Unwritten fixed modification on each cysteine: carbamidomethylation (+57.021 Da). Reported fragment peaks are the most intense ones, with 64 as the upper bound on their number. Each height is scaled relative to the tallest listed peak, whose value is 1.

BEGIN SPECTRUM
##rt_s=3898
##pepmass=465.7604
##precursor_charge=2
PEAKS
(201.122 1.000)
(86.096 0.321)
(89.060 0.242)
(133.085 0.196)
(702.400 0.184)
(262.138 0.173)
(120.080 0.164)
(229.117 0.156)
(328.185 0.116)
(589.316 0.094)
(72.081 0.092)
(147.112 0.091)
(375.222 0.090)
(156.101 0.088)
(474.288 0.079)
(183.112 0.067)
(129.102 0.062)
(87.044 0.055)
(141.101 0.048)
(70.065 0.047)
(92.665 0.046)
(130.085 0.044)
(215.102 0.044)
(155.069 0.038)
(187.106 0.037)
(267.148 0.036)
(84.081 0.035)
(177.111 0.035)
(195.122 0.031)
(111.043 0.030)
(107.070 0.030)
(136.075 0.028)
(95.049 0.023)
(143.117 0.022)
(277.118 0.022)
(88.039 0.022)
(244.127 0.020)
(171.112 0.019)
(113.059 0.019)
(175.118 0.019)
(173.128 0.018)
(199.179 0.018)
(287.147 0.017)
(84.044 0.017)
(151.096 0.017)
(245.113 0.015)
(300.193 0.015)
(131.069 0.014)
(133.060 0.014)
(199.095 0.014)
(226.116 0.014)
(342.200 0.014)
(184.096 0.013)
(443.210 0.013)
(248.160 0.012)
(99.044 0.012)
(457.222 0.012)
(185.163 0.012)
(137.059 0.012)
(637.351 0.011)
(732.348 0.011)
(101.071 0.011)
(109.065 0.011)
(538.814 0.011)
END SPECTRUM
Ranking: {"DILDVLDK": "99%"}
Modified residues: none
Chemical formula: C41H71N9O15
Error: -0.8 ppm
Bonds covered: 6 of 7
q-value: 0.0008
Species: Homo sapiens
Precursor neutral mass: 929.506 Da
Residues whose order the peaks leave open: D1-I2
Annotation: 72.081: immonium V, 84.081: immonium K-NH3, 86.096: immonium L/I, 88.039: a1+, 129.102: y1-H2O+, 130.085: y1-NH3+, 147.112: y1+, 187.106: internal DV-CO, 201.122: a2+, 215.102: internal DV, 229.117: b2+, 244.127: y2-H2O+, 245.113: y2-NH3+, 262.138: y2+, 328.185: internal LDV, 342.200: b3+, 375.222: y3+, 443.210: internal DVLD, 457.222: b4+, 474.288: y4+, 589.316: y5+, 702.400: y6+

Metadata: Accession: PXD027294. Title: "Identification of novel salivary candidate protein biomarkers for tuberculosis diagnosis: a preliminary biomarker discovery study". The sample was taken from Homo sapiens. Sample details: material: saliva. Proteolysis was carried out with trypsin. Spectra were recorded on Q Exactive using HCD fragmentation.